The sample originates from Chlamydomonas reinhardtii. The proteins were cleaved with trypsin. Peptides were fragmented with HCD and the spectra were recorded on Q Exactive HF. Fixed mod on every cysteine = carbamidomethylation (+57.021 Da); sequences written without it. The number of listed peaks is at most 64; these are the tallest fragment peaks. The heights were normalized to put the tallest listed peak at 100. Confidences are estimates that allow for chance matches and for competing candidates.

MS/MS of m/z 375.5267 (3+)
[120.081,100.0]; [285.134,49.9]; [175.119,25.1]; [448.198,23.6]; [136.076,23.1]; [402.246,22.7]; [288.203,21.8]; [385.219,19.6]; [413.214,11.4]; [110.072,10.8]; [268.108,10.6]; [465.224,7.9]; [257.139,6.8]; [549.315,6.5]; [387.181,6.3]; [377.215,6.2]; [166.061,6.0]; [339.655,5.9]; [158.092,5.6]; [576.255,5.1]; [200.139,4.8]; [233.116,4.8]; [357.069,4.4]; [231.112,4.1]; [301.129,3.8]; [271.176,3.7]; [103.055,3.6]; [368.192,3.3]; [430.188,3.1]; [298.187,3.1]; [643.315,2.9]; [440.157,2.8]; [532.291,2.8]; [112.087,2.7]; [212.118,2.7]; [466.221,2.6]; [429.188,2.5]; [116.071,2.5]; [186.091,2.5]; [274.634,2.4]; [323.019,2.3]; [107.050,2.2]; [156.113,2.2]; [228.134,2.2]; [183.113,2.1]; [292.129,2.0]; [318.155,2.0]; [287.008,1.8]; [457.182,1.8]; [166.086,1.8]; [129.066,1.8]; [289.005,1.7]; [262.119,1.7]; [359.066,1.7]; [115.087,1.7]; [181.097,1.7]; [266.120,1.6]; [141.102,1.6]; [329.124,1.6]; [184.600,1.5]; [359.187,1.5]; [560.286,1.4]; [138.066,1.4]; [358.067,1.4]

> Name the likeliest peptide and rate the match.
FHYQFNLR
Assignment confidence: 99%
Lower-ranked matches: none found

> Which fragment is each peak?
immonium H 110.072, immonium R-NH3 112.087, immonium F 120.081, immonium Y 136.076, y1-NH3 158.092, y1 175.119, int. NL-CO 200.139, int. NL 228.134, a2 257.139, int. FN 262.119, y2-NH3 271.176, b2 285.134, y2 288.203, int. YQ 292.129, int. HY 301.129, y3-NH3 385.219, y3 402.246, int. HYQ 429.188, b3-H2O 430.188, b3 448.198, y4-NH3 532.291, y4 549.315, b4 576.255